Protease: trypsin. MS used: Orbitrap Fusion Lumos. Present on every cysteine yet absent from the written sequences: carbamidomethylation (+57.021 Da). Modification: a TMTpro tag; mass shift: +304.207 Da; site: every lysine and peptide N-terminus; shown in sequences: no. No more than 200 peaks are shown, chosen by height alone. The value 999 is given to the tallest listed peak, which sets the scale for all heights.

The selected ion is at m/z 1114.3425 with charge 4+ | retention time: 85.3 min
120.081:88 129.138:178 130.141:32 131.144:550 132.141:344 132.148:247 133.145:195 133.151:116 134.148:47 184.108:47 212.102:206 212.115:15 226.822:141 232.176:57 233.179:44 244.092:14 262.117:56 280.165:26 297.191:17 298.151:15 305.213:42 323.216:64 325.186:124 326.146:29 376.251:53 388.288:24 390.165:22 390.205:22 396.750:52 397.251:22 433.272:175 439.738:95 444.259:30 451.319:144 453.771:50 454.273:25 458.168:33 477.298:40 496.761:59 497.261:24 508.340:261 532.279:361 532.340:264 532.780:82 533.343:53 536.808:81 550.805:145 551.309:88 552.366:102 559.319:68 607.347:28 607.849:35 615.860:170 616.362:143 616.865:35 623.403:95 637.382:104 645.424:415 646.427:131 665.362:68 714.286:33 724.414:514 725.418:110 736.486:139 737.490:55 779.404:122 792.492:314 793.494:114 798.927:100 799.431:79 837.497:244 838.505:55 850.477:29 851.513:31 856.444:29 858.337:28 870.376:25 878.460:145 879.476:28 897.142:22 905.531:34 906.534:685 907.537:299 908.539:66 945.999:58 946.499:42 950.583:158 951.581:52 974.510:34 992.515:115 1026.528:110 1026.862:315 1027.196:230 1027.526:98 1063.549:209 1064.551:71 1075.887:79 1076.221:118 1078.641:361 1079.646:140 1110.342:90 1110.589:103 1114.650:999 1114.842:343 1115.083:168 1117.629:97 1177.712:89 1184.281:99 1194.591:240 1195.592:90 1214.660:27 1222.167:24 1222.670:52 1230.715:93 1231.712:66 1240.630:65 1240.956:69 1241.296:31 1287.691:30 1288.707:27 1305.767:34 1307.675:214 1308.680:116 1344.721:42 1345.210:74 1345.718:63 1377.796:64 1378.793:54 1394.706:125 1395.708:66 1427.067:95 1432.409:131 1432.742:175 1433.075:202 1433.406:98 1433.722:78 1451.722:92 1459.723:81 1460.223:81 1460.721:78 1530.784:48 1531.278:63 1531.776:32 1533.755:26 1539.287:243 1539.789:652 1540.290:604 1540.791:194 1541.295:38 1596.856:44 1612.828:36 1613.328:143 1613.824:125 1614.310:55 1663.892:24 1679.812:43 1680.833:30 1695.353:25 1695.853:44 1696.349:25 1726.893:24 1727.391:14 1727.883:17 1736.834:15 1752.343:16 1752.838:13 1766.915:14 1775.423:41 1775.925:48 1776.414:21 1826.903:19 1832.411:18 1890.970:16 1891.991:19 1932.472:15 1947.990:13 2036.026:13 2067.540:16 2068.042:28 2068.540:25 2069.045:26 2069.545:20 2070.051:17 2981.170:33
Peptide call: QVIFNPNLFPYENMEGKIDRPEEYADIATK - very high
Modified residues: only the fixed ones; Monoisotopic mass: 4453.3450 Da; Precursor mass error: -0.9 ppm; Explained intensity: 43%; Bond coverage: 18 of 29; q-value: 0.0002; Observed mass: 4453.341 Da
Annotated peaks: b5 at 906.53; y21++ 13C at 1539.79; y21++ 13C2 at 1540.29; reporter ion at 131.14; b3 at 645.42; reporter ion at 132.14; y21+++ 13C at 1026.86; b4 at 792.49; b5 13C at 907.54; b2 at 532.34; reporter ion at 132.15; y21++ at 1539.29; y21+++ 13C2 at 1027.20; reporter ion at 133.15; y21++ 13C3 at 1540.79; reporter ion at 129.14; b1 at 433.27; y1 at 451.32; y4 at 736.49; b3 13C at 646.43; internal-PNL at 325.19; reporter ion at 133.15; b4 13C at 793.49; y21+++ at 1026.53; y2 at 552.37; y11++ at 798.93; y21+++ 13C3 at 1027.53; b7 at 1117.63; y3 at 623.40; b8 at 1230.72; immonium F at 120.08; y11++ 13C at 799.43; b5 13C2 at 908.54; b8 13C at 1231.71; y21-NH3++ 13C at 1531.28; y4 13C at 737.49; b2 13C at 533.34; y16++ 13C at 1222.67; y21-NH3++ at 1530.78; reporter ion at 134.15; y11 at 1596.86; tag ion at 305.21; y22++ at 1612.83; y6-NH3 at 905.53; reporter ion at 130.14; y21-NH3++ 13C2 at 1531.78; y5 at 851.51; y17++ at 1287.69; y12++ at 856.44; internal-NPN at 326.15; y8 at 1214.66; y16++ at 1222.17; internal-PYE at 390.17
Apparently also in the isolation window: ATGMNVNAMLSGPMGGDQQVGALISEGK, charge 3, m/z 1114.58; its peaks: b2 at 477.30; y2 at 508.34; y3 at 637.38; b4 at 665.36; y4 at 724.41; b5 at 779.40; y5 at 837.50; y6 at 950.58; b7 at 992.52; b8 at 1063.55; y8 at 1078.64; y9 at 1177.71; b9 at 1194.59; y10 at 1305.77; b10 at 1307.68; b11 at 1394.71; b12 at 1451.72; b14 at 1679.81; b15 at 1736.83